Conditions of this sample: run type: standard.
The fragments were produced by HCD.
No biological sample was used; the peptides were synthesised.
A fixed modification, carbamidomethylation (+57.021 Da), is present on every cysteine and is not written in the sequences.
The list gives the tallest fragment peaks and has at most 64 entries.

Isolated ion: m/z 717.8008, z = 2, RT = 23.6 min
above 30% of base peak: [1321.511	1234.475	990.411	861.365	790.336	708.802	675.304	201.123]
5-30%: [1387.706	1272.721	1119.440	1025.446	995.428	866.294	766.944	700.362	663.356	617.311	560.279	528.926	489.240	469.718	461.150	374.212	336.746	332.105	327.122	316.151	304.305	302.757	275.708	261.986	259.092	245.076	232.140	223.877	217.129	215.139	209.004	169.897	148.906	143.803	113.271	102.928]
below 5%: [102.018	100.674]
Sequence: ISDEEADDADAAGR
Probability correct: 0.99
Modifications: none
Chemical formula: C55H87N17O28
Mass error: -2.5 ppm
Explained intensity: 60%
Residues the ladder does not order: G13-R14
Labelled peaks: b2 201.123, y2 232.140, internal DE 245.076, internal EE 259.092, b3 316.151, y4 374.212, internal SDEE 461.150, y5 489.240, y6 560.279, y7 675.304, precursor-H2O 2+ 708.802, y8 790.336, y9 861.365, y10 990.411, y11 1119.440, y12 1234.475, y13 1321.511